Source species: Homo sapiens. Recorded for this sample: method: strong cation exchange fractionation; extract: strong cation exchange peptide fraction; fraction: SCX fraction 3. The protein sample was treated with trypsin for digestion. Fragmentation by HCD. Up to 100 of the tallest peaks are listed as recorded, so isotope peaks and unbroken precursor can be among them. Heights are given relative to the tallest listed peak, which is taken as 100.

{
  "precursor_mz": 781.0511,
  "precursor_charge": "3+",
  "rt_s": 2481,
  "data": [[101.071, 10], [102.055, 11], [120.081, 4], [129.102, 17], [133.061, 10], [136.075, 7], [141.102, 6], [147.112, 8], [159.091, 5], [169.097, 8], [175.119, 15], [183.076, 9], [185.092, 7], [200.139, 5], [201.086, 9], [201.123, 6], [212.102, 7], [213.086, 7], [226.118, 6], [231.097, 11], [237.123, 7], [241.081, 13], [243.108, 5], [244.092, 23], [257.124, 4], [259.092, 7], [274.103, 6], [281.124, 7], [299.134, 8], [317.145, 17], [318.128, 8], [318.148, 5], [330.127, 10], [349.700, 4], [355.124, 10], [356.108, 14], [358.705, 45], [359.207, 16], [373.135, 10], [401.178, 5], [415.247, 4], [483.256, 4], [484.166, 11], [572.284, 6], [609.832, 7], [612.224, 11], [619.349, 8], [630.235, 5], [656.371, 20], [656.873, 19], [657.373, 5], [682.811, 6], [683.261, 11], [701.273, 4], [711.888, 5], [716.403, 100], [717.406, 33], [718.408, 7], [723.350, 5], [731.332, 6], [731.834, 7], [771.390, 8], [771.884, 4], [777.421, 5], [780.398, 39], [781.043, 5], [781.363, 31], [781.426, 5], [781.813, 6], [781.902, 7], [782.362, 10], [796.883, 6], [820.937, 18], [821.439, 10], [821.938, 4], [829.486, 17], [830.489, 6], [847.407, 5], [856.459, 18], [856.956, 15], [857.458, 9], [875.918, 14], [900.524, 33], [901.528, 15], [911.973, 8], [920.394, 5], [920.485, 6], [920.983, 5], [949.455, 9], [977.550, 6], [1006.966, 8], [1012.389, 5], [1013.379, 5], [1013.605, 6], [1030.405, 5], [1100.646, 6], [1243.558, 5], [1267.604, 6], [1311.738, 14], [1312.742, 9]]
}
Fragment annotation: 175.12 (y1), 619.35 (y6), 716.40 (y7), 358.71 (y7++), 829.49 (y8), 415.25 (y8++), 900.52 (y9), 1013.61 (y10), 1100.65 (y11), 1311.74 (y13), 656.37 (y13++), 777.42 (y15++), 820.94 (y16++), 856.46 (y17++), 920.49 (y18++), 259.09 (b2), 630.24 (b5), 701.27 (b6), 1030.41 (b9), 349.70 (y7-H2O++), 711.89 (y14-NH3++), 911.97 (y18-NH3++), 241.08 (b2-H2O), 356.11 (b3-H2O), 484.17 (b4-H2O), 612.22 (b5-H2O), 683.26 (b6-H2O), 1012.39 (b9-H2O), 1013.38 (b9-NH3), 102.06 (a1), 231.10 (a2), 781.04 (parent+++), 200.14 (internal AK), 201.12 (internal SI), 212.10 (internal PN), 226.12 (internal QP), 243.11 (internal NQ), 244.09 (internal DQ), 257.12 (internal QQ), 281.12 (internal PNS-H2O), 299.13 (internal PNS), 317.15 (internal GTSA), 355.12 (internal EDQ-H2O), 373.14 (internal EDQ), 401.18 (internal QASN), 483.26 (internal PNSIA), 101.07 (imm Q), 318.15 (internal GTSA M+1), 359.21 (y7++ M+1), 656.87 (y13++ M+1), 657.37 (y13++ M+2), 717.41 (y7 M+1), 718.41 (y7 M+2), 821.44 (y16++ M+1), 821.94 (y16++ M+2), 830.49 (y8 M+1), 856.96 (y17++ M+1), 857.46 (y17++ M+2), 901.53 (y9 M+1), 920.98 (y18++ M+1), 1312.74 (y13 M+1)
Assignment: EEDQQASNQPNSIALPGTSAKR (near certain)
PTMs: none
Formula: C95H157N31O38
Monoisotopic mass: 2340.1306 Da
Mass error: +0.4 ppm
Bond coverage: 13 of 21
Protein: Developmental pluripotency-associated protein 4 (DPPA4, Q7L190)
Residues: 27-48
Organism: Homo sapiens